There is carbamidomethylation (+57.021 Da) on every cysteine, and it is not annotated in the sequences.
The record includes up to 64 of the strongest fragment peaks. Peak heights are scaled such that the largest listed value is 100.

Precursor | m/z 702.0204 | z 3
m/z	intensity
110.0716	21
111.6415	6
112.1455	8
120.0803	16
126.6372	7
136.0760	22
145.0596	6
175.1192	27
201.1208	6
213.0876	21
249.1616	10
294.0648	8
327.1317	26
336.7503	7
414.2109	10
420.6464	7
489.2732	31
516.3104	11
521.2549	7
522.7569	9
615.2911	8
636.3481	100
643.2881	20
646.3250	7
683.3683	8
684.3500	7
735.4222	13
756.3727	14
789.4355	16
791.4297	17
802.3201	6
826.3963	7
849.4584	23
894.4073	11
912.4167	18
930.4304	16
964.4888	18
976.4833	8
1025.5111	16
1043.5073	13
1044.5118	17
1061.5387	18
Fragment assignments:
y1: 175.1192
y4: 489.2732
y5: 636.3481
y6: 735.4222
y7: 849.4584
y8: 964.4888
y9: 1061.5387
b5: 643.2881
b6: 756.3727
b8: 930.4304
b9: 1043.5073
y9-17: 1044.5118
y9-17(2+): 522.7569
b8-18: 912.4167
b9-18: 1025.5111
a2: 249.1616
a5: 615.2911
internal PD: 213.0876
internal PDN: 327.1317
H immonium: 110.0716
F immonium: 120.0803
Y immonium: 136.0760
Leading candidate: LYDNHISSLPDNVFSNLR [99%]
Mods: none | Chemical formula: C93H142N26O30 | Intensity explained: 74% | Bond coverage: 10 of 17 | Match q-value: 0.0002 | Residues whose order the peaks leave open: L1-H5, S15-L17

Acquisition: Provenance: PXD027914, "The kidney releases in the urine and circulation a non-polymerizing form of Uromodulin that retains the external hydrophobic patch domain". Source species: Homo sapiens. Sample details: material: urine; method: Orbitrap Exploris 480, FAIMS 3 compensation voltages, 180 min gradient. enzyme=trypsin. Peptides were fragmented with HCD.